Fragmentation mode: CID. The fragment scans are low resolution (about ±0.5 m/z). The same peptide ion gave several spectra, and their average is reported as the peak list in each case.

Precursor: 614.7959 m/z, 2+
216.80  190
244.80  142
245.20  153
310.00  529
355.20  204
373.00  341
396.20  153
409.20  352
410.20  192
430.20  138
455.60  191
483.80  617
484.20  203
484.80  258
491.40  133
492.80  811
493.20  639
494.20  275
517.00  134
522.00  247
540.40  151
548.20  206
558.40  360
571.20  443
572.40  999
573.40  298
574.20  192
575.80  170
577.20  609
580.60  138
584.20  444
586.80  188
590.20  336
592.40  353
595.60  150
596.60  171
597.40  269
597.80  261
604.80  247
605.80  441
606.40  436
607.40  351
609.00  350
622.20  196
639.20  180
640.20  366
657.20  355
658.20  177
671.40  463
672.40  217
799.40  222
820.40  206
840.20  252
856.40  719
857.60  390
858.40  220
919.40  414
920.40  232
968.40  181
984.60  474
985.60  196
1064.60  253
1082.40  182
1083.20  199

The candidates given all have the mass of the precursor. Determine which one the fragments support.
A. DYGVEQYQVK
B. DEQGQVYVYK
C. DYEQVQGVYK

Answer: B (DEQGQVYVYK). The counts of b and y ions that match are 1 for A, 16 for B and 5 for C.

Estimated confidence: 99%
Matched peaks: 310.00 [y2]; 409.20 [y3]; 572.40 [y4]; 671.40 [y5]; 799.40 [y6]; 856.40 [y7]; 984.60 [y8]; 492.80 [y8++]; 245.20 [b2]; 373.00 [b3]; 430.20 [b4]; 657.20 [b6]; 820.40 [b7]; 919.40 [b8]; 1082.40 [b9]; 355.20 [b3-H2O]; 639.20 [b6-H2O]; 605.80 [parent-H2O++]; 573.40 [y4 isotope]; 658.20 [b6 isotope]; 672.40 [y5 isotope]; 857.60 [y7 isotope]; 920.40 [b8 isotope]; 985.60 [y8 isotope]